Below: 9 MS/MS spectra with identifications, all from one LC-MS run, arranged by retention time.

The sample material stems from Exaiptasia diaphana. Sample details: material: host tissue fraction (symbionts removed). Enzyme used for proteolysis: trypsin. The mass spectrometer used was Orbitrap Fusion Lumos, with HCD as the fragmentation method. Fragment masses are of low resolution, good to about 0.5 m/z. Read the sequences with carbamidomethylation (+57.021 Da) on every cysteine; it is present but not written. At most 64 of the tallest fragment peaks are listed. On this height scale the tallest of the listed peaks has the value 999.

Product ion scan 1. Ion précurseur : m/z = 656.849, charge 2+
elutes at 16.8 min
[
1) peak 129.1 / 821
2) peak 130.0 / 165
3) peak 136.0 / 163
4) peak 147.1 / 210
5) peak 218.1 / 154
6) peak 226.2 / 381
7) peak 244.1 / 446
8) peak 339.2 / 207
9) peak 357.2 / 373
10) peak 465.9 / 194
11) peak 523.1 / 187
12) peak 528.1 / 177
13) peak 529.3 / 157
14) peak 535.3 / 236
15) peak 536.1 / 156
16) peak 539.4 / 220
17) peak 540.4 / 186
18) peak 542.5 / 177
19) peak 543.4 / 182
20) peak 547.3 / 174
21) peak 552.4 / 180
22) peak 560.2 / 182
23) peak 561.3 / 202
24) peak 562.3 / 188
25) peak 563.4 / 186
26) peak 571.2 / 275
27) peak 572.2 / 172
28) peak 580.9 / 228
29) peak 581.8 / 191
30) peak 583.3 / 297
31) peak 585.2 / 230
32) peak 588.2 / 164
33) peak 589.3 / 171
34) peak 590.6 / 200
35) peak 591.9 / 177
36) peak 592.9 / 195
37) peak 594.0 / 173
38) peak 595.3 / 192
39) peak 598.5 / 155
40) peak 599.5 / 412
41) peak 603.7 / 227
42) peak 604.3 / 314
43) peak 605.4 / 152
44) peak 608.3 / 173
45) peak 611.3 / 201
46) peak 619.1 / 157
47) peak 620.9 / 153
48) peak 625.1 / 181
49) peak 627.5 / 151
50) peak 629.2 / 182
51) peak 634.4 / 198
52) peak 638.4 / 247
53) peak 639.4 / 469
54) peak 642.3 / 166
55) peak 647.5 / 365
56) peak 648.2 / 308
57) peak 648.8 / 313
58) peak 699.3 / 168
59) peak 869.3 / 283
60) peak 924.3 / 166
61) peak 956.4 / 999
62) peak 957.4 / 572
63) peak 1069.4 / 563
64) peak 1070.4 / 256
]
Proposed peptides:
#1 DKISGLQHSEAK | confident
Ion assignments:
  129.1 y1-H2O
  147.1 y1
  218.1 y2
  226.2 b2-H2O
  244.1 b2
  339.2 b3-H2O
  357.2 b3
  535.3 y10 2+
  571.2 y5
  599.5 y11 2+
  647.5 p-H2O 2+
  648.8 p-NH3 2+
  699.3 y6
  869.3 y8
  956.4 y9
  957.4 y9 isotope
  1069.4 y10
  1070.4 y10 isotope

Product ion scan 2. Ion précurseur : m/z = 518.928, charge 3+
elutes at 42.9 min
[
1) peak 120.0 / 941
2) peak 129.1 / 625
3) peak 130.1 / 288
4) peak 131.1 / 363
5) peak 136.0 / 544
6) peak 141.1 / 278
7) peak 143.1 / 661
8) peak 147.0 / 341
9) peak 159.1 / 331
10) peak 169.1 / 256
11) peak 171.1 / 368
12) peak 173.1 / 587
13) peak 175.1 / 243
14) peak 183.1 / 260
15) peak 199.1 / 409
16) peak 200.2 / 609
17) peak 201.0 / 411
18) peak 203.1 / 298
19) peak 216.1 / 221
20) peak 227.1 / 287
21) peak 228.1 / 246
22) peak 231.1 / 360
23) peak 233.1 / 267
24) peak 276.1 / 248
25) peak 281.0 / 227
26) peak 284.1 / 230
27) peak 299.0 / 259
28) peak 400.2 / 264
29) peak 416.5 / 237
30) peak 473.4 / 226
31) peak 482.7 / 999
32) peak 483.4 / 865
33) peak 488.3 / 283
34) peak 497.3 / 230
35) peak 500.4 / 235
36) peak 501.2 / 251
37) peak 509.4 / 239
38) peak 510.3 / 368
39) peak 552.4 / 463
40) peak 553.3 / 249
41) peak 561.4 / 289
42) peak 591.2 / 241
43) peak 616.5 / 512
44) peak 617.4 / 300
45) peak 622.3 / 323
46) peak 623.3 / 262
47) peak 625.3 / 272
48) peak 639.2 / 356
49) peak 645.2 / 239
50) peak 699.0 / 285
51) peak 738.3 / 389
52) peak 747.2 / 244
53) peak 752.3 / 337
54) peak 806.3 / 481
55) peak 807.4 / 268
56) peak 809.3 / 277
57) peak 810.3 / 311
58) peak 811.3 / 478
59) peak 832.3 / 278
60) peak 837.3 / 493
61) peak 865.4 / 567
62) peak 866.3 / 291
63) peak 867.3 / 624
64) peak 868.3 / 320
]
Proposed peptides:
#1 SAFQQAINDYNRK | confident
Ion assignments:
  120.0 imm. F
  129.1 y1-H2O
  131.1 a2
  136.0 imm. Y
  141.1 b2-H2O
  147.0 y1
  159.1 b2
  400.2 y3-NH3
  488.3 b9 2+ or y8-H2O 2+
  497.3 y8 2+
  561.4 y9 2+
  625.3 y10 2+
  699.0 y11 2+
  809.3 y6

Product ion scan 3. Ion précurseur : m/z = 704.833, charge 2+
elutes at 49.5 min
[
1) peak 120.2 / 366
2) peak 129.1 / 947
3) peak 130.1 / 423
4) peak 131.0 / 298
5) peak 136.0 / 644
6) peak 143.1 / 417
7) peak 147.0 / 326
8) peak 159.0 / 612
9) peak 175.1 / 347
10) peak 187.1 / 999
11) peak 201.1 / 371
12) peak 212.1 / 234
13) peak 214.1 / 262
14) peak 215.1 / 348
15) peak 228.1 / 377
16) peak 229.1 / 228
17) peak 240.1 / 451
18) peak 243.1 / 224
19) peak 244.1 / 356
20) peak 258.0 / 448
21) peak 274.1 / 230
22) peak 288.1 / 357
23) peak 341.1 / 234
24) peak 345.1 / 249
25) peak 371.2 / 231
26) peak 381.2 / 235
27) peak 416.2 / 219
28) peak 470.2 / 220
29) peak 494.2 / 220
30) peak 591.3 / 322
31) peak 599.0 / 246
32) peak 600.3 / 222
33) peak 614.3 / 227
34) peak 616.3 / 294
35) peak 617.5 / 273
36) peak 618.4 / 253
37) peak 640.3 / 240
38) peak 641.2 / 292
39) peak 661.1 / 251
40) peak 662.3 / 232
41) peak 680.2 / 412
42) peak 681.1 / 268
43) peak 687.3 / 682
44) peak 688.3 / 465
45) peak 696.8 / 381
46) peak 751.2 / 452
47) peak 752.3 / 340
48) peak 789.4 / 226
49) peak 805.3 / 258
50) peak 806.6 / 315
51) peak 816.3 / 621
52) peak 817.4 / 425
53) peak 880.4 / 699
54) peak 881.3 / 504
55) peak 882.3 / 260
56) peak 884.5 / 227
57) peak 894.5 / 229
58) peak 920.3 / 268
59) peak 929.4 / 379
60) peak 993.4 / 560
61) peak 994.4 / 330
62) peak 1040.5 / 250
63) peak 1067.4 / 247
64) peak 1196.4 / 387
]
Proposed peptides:
#1 SAEQLEAWM(+15.99)ATR | confident
Ion assignments:
  175.1 y1
  288.1 b3
  416.2 b4
  494.2 y4
  640.3 b6-H2O
  641.2 b6-NH3
  680.2 y5
  751.2 y6
  880.4 y7
  881.3 y7 isotope
  993.4 y8
  994.4 y8 isotope

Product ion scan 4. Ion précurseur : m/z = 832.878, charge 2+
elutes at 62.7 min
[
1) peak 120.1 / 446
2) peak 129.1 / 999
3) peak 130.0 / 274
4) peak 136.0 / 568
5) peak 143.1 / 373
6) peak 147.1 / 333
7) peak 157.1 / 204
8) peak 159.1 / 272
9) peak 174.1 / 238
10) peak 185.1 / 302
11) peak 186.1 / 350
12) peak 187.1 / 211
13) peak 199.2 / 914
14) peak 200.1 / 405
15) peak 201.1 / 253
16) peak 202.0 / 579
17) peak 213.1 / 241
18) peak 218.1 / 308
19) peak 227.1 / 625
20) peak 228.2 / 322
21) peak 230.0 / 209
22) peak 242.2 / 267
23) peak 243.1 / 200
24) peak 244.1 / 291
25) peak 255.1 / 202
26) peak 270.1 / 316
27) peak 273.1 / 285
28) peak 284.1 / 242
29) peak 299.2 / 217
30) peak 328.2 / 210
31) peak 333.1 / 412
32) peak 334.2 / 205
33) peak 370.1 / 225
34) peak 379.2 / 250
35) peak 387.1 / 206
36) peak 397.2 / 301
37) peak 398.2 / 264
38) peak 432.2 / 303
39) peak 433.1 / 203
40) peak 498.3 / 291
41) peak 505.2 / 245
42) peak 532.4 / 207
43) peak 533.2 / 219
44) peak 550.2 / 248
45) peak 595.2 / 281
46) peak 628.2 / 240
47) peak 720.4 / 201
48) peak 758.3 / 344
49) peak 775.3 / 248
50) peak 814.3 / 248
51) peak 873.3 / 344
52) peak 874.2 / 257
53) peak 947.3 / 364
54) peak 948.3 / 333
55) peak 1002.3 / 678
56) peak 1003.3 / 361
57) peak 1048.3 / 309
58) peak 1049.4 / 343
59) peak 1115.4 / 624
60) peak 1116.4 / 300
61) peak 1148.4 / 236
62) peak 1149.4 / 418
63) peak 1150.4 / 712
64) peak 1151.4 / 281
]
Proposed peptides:
#1 NSANYLEDYYVDAK | confident
Ion assignments:
  129.1 y1-H2O
  136.0 imm. Y
  147.1 y1
  174.1 a2
  185.1 b2-NH3
  202.0 b2
  218.1 y2
  255.1 b3-H2O
  273.1 b3
  333.1 y3
  370.1 b4-NH3
  387.1 b4
  432.2 y4
  533.2 b5-NH3
  550.2 b5
  595.2 y5
  758.3 y6
  775.3 b7-NH3
  873.3 y7
  1002.3 y8
  1003.3 y8 isotope
  1115.4 y9
  1116.4 y9 isotope

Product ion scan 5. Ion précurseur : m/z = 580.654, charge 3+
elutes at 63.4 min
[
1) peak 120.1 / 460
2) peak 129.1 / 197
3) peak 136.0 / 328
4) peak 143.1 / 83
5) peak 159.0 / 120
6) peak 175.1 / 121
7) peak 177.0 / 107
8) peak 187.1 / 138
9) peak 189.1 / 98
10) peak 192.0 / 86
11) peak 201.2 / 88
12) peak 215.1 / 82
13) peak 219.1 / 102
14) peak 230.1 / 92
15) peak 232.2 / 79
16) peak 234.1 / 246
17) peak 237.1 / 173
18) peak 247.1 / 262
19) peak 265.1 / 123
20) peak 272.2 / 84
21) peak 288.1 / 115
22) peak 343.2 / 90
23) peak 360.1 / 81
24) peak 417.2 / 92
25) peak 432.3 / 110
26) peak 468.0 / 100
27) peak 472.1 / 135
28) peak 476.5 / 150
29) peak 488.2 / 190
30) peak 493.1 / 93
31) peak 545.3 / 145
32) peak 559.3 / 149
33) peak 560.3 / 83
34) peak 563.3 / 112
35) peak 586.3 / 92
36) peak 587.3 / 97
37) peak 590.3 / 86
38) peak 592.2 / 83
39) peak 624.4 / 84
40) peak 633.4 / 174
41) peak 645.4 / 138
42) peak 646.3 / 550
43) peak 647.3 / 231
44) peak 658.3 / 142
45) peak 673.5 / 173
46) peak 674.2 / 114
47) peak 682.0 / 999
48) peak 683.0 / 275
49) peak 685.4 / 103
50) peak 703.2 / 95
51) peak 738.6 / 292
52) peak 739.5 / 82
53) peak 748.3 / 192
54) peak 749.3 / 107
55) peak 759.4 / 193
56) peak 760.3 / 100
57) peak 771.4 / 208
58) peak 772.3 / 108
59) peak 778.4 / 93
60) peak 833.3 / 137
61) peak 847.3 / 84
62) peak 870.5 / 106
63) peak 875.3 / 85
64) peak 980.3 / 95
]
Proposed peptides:
#1 YTLPSGNHVILLAEGR | confident
Ion assignments:
  136.0 imm. Y
  175.1 y1
  215.1 y2-NH3
  232.2 y2
  237.1 a2
  247.1 b2-H2O
  265.1 b2
  360.1 b3-H2O
  432.3 y4
  545.3 y5
  633.4 y12 2+
  646.3 b12-H2O 2+ or b12-NH3 2+
  658.3 y6
  682.0 y13 2+
  738.6 y14 2+
  771.4 y7
  772.3 y7 isotope
  870.5 y8 or b8

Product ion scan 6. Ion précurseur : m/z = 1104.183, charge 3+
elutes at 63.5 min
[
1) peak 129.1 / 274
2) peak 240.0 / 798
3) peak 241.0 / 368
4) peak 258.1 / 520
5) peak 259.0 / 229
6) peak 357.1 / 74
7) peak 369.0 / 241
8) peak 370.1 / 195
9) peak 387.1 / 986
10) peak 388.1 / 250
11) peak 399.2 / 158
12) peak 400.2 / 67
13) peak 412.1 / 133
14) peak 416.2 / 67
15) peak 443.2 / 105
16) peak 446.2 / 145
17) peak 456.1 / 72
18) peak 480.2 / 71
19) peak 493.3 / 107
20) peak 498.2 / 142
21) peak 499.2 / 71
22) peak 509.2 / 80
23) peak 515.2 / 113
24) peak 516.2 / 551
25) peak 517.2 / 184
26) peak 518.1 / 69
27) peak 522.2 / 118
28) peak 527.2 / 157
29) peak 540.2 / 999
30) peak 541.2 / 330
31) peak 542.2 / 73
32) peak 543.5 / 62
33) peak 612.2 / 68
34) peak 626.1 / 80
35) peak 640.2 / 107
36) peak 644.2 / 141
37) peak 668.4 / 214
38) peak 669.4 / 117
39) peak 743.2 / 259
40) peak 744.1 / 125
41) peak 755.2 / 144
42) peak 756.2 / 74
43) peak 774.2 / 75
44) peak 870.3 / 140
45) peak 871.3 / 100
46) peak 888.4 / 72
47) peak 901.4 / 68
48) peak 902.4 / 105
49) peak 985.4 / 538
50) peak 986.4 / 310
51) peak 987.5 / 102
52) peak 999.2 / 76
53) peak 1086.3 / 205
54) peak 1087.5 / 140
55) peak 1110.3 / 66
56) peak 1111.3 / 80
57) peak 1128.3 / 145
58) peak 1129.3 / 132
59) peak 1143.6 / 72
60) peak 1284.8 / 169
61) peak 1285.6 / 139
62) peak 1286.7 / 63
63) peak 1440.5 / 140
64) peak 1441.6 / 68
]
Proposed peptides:
#1 (+42.01)-SQEEQVPSVDQIDDEEPEQTPGYKPPAQK | probable
Ion assignments:
  129.1 y1-H2O
  240.0 b2-H2O
  258.1 b2
  369.0 b3-H2O
  387.1 b3
  388.1 b3 isotope
  416.2 y7 2+
  443.2 y4
  493.3 y9 2+
  498.2 b4-H2O
  516.2 b4
  517.2 b4 isotope
  522.2 y5-H2O
  540.2 y5
  541.2 y5 isotope
  626.1 b5-H2O
  644.2 b5
  668.4 y6
  669.4 y6 isotope
  743.2 b6
  744.1 b6 isotope
  888.4 y8
  985.4 y9
  986.4 y9 isotope
  1284.8 y23 2+

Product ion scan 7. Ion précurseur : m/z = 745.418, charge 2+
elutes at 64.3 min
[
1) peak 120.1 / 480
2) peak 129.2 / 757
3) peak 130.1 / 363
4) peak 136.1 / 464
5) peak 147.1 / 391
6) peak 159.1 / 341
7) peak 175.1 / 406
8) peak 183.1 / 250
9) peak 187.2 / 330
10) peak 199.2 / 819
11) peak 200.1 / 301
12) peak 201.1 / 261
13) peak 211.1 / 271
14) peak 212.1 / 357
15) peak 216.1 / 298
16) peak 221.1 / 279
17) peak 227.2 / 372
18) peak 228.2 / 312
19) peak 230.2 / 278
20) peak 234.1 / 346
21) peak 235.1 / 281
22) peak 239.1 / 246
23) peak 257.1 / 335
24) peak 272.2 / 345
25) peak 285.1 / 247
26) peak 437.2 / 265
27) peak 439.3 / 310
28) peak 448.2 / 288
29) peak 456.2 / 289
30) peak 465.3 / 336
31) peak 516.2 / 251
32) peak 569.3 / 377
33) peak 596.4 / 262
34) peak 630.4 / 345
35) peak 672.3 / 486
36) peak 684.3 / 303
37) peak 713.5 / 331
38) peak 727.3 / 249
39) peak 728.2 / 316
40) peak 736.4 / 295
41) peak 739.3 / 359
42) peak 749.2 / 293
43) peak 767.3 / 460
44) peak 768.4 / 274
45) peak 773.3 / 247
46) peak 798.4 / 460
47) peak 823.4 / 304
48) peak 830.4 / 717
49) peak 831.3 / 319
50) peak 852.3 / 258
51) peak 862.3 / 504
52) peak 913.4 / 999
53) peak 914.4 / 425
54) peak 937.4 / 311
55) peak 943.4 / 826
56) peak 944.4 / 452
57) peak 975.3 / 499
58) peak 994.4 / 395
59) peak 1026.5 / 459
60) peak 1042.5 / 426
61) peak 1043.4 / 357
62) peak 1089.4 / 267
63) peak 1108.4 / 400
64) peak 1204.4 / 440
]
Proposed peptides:
#1 YGVQVLGTPVESIK | probable
Ion assignments:
  147.1 y1
  221.1 b2
  448.2 b4
  672.3 y6
  736.4 p-H2O 2+
  773.3 y7
  830.4 y8
  831.3 y8 isotope
  943.4 y9
  944.4 y9 isotope
  1042.5 y10
  1043.4 y10 isotope

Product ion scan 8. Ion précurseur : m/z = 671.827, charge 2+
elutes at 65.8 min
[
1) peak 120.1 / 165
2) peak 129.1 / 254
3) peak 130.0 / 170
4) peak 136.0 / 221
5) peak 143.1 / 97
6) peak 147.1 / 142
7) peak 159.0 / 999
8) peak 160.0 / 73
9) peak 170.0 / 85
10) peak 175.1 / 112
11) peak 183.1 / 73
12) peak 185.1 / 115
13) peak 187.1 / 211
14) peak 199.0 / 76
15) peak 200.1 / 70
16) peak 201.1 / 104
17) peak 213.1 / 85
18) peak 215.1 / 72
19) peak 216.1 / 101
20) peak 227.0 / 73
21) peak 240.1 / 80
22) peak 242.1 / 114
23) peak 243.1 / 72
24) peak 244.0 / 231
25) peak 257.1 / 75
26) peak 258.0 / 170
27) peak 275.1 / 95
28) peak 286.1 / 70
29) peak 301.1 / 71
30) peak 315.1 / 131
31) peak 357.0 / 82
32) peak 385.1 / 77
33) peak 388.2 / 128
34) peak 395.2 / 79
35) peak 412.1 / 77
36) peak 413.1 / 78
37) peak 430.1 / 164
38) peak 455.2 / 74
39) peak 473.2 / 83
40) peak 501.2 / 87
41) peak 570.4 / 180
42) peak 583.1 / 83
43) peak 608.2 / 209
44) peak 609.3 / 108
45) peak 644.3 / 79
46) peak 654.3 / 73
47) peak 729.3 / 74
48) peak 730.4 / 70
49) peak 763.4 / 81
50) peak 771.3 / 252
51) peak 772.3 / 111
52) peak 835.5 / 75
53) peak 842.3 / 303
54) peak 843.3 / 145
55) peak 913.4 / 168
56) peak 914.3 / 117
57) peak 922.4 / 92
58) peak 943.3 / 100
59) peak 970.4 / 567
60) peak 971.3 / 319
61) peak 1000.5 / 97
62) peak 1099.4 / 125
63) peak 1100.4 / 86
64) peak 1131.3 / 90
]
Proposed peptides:
#1 DAWGAAYGYIQK | confident
Ion assignments:
  136.0 imm. Y
  147.1 y1
  159.0 imm. W
  187.1 b2
  257.1 y2-H2O
  258.0 y2-NH3
  275.1 y2
  388.2 y3
  412.1 b4-H2O
  430.1 b4
  473.2 a5
  501.2 b5
  608.2 y5
  609.3 y5 isotope
  771.3 y6
  772.3 y6 isotope
  842.3 y7
  843.3 y7 isotope
  913.4 y8
  914.3 y8 isotope
  970.4 y9
  971.3 y9 isotope

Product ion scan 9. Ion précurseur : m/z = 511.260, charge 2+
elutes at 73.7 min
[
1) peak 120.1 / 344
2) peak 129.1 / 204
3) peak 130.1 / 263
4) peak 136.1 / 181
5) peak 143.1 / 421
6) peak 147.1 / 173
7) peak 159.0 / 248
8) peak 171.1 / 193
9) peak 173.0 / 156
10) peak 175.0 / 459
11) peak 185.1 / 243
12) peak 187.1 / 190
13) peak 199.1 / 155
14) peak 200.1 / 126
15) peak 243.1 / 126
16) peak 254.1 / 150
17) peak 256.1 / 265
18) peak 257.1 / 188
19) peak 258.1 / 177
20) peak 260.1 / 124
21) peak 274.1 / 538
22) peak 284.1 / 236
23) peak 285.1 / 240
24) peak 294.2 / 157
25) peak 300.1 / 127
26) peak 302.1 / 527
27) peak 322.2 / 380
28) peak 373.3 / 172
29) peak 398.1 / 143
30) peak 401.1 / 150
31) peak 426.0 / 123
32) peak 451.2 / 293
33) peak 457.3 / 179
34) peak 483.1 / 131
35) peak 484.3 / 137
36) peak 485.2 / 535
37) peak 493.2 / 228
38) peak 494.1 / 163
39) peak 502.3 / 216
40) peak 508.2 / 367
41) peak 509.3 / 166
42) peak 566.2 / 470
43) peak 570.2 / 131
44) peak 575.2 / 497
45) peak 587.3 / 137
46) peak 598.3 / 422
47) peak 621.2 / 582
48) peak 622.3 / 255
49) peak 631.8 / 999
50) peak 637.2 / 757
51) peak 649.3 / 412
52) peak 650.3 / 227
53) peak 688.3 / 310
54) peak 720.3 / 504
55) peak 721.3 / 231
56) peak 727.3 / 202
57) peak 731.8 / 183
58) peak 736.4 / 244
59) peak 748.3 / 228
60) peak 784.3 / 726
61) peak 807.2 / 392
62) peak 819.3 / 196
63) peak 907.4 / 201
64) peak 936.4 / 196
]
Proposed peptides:
#1 DWVLGEFR | confident
Ion assignments:
  120.1 imm. F
  159.0 imm. W
  175.0 y1
  274.1 a2
  284.1 b2-H2O
  302.1 b2
  322.2 y2
  401.1 b3
  451.2 y3
  502.3 p-H2O 2+
  508.2 y4
  509.3 y4 isotope
  621.2 y5
  622.3 y5 isotope
  720.3 y6
  721.3 y6 isotope
  819.3 a7